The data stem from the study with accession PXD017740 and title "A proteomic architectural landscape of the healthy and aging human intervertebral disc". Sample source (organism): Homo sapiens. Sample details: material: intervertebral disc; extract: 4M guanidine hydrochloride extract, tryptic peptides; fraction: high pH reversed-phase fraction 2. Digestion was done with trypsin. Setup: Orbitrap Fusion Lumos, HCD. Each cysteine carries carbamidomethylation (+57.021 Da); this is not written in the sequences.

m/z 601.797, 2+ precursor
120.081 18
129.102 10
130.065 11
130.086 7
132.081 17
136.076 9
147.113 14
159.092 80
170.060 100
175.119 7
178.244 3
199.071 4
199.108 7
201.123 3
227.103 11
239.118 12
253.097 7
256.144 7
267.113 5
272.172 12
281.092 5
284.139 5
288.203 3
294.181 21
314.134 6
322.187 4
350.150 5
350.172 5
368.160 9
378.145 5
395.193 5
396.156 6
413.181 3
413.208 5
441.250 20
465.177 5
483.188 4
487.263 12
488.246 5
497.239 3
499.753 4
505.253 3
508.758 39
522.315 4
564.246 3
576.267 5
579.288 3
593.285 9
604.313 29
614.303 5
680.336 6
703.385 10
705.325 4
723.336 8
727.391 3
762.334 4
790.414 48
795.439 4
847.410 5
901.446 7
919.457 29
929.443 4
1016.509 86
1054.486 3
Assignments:
- 120.08: F immonium
- 129.10: y1-H2O
- 130.09: y1-NH3
- 136.08: Y immonium
- 147.11: y1
- 159.09: W immonium
- 199.11: internal-PE-CO
- 227.10: internal-PE
- 256.14: a2
- 284.14: b2
- 294.18: y2
- 314.13: internal-PES
- 350.17: internal-SVY
- 413.18: b3
- 441.25: y3
- 497.24: internal-SVYF
- 499.75: y8-H2O++
- 508.76: y8++
- 576.27: internal-PESVY
- 593.29: parent-NH3++
- 604.31: y4
- 703.39: y5
- 723.34: internal-PESVYF
- 790.41: y6
- 901.45: y7-H2O
- 919.46: y7
- 1016.51: y8
Best candidate: WPESVYFFK
Posterior probability: 99%
Formula: C62H79N11O14
Explained intensity: 62%
From protein: Proteoglycan 4 (PRG4, Q92954)
Protein positions: 1255-1263
Peptide ends: one end was not made by the enzyme
Residues whose order the peaks leave open: none